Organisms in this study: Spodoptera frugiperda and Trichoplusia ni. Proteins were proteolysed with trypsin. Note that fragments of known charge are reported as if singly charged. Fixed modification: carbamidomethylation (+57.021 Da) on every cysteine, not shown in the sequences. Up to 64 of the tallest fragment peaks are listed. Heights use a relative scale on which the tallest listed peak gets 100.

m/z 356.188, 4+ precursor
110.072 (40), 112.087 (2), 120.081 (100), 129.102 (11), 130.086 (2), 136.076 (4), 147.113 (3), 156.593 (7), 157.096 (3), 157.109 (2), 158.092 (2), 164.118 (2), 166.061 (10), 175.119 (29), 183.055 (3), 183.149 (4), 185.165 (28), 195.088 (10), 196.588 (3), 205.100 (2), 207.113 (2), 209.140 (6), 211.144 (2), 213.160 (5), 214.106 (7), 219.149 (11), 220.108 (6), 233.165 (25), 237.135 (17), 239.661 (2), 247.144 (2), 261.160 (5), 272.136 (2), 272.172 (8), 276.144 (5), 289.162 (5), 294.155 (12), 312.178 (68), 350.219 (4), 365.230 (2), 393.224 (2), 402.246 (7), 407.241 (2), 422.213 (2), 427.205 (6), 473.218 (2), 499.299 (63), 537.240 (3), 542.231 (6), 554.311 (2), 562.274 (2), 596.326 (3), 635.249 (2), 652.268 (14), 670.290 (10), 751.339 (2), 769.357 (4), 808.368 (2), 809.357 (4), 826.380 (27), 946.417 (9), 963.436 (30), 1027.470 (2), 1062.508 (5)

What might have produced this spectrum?
VFIVHGVQDDHR (almost certain, 99%)

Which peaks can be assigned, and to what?
110.072  immonium H
112.087  immonium R-NH3
120.081  immonium F
129.102  int GV-CO
156.593  y2++
157.096  int GV
157.109  y1-H2O
158.092  y1-NH3
175.119  y1
185.165  int IV-CO
195.088  int HG
205.100  y3-H2O++
209.140  int VH-CO
213.160  int IV
214.106  y3++
219.149  a2
233.165  int FI-CO
237.135  int VH
247.144  b2
261.160  int FI
294.155  int VHG
312.178  y2
350.219  int IVH
393.224  int VHGV
407.241  int IVHG
422.213  int HGVQ
427.205  y3
473.218  y8-H2O++
542.231  y4
670.290  y5
769.357  y6
808.368  y7-H2O
809.357  y7-NH3
826.380  y7
946.417  y8-NH3
963.436  y8
1062.508  y9